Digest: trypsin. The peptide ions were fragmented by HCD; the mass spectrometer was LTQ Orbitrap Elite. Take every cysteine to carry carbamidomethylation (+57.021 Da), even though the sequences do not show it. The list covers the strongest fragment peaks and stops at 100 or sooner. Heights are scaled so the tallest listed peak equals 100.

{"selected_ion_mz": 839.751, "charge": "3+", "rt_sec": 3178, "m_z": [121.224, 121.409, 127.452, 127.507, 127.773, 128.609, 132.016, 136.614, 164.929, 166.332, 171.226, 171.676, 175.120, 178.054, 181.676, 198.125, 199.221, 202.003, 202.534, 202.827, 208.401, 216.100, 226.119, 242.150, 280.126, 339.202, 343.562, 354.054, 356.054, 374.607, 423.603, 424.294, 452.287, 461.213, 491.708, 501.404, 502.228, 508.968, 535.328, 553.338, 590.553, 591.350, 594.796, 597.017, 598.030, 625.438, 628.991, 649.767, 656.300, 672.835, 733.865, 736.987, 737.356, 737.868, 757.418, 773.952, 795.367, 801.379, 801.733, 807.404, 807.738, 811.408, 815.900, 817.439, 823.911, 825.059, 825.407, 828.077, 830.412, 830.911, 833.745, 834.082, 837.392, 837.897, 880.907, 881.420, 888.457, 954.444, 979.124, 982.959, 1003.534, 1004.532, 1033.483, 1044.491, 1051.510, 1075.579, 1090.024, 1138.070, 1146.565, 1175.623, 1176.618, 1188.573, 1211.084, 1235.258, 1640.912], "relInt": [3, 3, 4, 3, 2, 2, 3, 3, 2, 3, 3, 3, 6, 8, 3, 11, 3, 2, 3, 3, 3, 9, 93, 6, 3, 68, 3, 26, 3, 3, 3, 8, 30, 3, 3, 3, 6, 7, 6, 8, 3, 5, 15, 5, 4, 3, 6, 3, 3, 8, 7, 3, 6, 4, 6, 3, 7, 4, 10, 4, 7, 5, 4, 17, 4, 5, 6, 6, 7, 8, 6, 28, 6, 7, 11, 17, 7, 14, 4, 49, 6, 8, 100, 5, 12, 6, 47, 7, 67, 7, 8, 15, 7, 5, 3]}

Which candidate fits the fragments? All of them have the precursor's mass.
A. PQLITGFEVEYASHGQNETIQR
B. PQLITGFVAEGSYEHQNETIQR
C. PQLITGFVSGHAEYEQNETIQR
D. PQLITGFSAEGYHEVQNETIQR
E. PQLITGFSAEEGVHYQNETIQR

E, that is, PQLITGFSAEEGVHYQNETIQR. In terms of matched b and y ions, the counts are 14 for A, 14 for B, 14 for C, 16 for D and 20 for E.

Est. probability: 99%
Fragment assignments:
| m/z | ion |
|---|---|
| 175.120 | y1 |
| 198.125 | a2 |
| 226.119 | b2 |
| 242.150 | internal-QL |
| 339.202 | b3 |
| 424.294 | a4 |
| 452.287 | b4 |
| 535.328 | b5-H2O |
| 553.338 | b5 |
| 594.796 | y9^2 |
| 672.835 | y11^2 |
| 733.865 | b14^2 |
| 737.356 | y12^2 |
| 757.418 | b7 |
| 807.404 | y21^3 |
| 807.738 | y21^3+i |
| 833.745 | parent-H2O^3 |
| 834.082 | parent-NH3^3 |
| 837.392 | y14^2 |
| 837.897 | y14^2+i |
| 880.907 | y15^2 |
| 888.457 | y7 |
| 954.444 | y16^2 |
| 982.959 | y17^2 |
| 1033.483 | y18^2 |
| 1051.510 | y8 |
| 1090.024 | y19^2 |
| 1146.565 | y20^2 |
| 1188.573 | y9 |